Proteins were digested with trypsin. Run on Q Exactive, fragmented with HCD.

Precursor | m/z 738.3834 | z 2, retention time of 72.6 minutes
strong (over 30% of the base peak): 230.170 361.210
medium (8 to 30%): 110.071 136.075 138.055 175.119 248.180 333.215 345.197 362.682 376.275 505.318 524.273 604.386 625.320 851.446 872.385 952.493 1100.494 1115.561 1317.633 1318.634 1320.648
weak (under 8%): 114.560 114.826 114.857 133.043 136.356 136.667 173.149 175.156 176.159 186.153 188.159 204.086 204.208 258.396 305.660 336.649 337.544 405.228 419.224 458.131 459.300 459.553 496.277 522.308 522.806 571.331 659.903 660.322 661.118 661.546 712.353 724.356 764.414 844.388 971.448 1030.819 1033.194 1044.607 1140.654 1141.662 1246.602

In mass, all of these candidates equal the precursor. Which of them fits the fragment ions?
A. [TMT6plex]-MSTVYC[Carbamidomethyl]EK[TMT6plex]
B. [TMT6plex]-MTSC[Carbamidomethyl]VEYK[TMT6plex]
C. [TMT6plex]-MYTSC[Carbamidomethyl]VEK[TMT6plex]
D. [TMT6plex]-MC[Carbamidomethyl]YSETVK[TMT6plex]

C fits best. Matched b and y ion counts: 6 for A, 4 for B, 14 for C and 4 for D.

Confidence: confident, 99%
Assigned peaks:
m/z 230.17: cleaved tag
m/z 361.21: b1
m/z 376.28: y1
m/z 524.27: b2
m/z 333.22: a1
m/z 505.32: y2
m/z 1115.56: y7
m/z 872.39: b5
m/z 625.32: b3
m/z 952.49: y6
m/z 136.08: imm Y
m/z 1100.49: b7
m/z 851.45: y5
m/z 604.39: y3
m/z 971.45: b6
m/z 496.28: a2
m/z 844.39: a5
m/z 764.41: y4
m/z 712.35: b4
m/z 133.04: imm C(cam)